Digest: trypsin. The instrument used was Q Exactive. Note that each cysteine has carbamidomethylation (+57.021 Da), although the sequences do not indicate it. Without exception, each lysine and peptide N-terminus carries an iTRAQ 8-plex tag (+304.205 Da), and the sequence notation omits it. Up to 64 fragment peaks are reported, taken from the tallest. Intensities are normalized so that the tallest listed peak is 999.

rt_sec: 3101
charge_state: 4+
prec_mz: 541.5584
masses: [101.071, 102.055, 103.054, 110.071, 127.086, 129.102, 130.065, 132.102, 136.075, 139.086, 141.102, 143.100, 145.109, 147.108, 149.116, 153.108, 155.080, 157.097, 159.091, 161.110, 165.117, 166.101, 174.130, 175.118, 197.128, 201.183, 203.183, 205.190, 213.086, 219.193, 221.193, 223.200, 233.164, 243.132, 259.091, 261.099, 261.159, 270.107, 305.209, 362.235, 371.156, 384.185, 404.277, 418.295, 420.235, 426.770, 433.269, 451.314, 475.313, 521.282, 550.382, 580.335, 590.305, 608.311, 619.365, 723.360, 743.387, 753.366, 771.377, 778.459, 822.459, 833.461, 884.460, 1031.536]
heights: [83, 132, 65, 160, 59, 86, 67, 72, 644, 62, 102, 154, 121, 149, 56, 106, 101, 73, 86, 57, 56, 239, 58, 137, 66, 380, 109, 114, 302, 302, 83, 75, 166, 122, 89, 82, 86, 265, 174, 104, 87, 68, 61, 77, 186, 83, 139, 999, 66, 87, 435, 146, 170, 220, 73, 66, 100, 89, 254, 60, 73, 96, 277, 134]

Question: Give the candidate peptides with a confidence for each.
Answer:
1. DTSYLFITGPDVVK: 0.99

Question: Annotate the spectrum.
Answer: immonium Y (136.075); int. GPD (270.107); intact tag (305.209); int. TGPD (371.156); b1+ (420.235); y1+ (451.314); b2+ (521.282); y2+ (550.382); b3-H2O+ (590.305); b3+ (608.311); a4+ (743.387); b4-H2O+ (753.366); b4+ (771.377); y11++ (778.459); b5+ (884.460); b6+ (1031.536)